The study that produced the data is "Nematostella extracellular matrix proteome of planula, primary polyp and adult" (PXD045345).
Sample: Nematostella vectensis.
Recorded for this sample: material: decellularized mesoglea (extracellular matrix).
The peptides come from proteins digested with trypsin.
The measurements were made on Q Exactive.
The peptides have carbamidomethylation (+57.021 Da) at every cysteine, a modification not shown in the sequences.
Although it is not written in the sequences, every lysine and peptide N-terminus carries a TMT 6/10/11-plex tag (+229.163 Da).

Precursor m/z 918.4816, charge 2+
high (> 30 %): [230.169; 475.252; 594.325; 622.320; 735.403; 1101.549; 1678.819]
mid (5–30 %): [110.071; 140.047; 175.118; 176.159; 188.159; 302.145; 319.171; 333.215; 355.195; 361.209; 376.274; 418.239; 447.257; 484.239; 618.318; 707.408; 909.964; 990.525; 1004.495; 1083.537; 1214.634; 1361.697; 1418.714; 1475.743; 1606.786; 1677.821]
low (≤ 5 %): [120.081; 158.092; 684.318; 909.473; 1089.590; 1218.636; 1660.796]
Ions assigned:
175.118	y1
319.171	y3
418.239	y4
618.318	y6
1004.495	y10
1101.549	y11
1214.634	y12
1361.697	y13
1475.743	y14
361.209	b1
475.252	b2
622.320	b3
735.403	b4
990.525	b7
1089.590	b8
1218.636	b9
1418.714	b11
158.092	y1-17
302.145	y3-17
1083.537	y11-18
333.215	a1
447.257	a2
594.325	a3
707.408	a4
909.473	parent-18^2
909.964	parent-17^2
355.195	internal PSAV
484.239	internal PSAVE
120.081	immonium F
230.169	intact tag
Peptide: MNFIPSAVEAEVGSR
Probability correct: 0.99
Calculated monoisotopic mass: 1834.9450 Da; Precursor error: +2.0 ppm; Matched intensity: 84%; Bond coverage: 11 of 14; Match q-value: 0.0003; Source protein: BIG2 domain-containing protein (NEMVEDRAFT_v1g243793, A7S9N9); Residues: 227-241; Protein's organism: Nematostella vectensis; Neutral mass: 1834.949 Da; Residues whose order the peaks leave open: S6-A7, A10-E11, G13-S14